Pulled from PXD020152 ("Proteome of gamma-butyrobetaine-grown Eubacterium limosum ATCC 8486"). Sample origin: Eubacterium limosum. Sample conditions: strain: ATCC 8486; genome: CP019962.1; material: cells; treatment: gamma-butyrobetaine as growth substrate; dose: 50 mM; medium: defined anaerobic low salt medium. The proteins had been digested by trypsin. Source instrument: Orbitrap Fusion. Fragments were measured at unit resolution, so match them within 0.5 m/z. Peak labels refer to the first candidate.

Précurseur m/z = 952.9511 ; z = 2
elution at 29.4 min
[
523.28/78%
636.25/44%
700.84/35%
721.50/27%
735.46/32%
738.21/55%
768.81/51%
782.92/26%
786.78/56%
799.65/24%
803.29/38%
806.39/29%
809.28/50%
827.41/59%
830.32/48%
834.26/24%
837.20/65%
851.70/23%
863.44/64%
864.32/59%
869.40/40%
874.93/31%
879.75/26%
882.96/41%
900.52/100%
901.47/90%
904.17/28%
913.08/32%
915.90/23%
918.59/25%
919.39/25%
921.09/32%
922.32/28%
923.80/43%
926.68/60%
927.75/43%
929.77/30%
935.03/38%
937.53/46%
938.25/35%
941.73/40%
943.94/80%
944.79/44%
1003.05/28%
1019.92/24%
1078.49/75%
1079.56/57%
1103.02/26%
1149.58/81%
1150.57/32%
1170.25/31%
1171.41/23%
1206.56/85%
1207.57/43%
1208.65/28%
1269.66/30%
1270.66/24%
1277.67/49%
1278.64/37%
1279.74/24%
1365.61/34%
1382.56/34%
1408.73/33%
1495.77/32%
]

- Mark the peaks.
  y5+ = 523.28, y6+ +I = 636.25, y7+ +V = 735.46, y8+ +A = 806.39, y9+ +G = 863.44, y11+ +QS = 1078.49, y12+ +A = 1149.58, y13+ +G = 1206.56, y14+ +A = 1277.67, y15+ +M = 1408.73, b8+ = 827.41, b13+ = 1269.66, b14+ +I = 1382.56, b8-H2O+ = 809.28, p-H2O++ = 943.94, y11+ 13C = 1079.56, y12+ 13C = 1150.57, y13+ 13C = 1207.57, b13+ 13C = 1270.66, y14+ 13C = 1278.64

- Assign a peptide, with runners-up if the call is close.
  TMTYMAGAQSGAVIMGTSK, 99%

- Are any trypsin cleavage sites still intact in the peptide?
  No.

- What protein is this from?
  Phosphate butyryltransferase (B2M23_11875, A0AAC9QV64), residues 257 to 275 (shared; other genes: 2).

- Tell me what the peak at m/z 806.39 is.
  The ion at m/z 806.39 is y8+, corresponding to the last 8 residues (AVIMGTSK), charge 1+.

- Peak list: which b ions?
  b8, b13 and b14.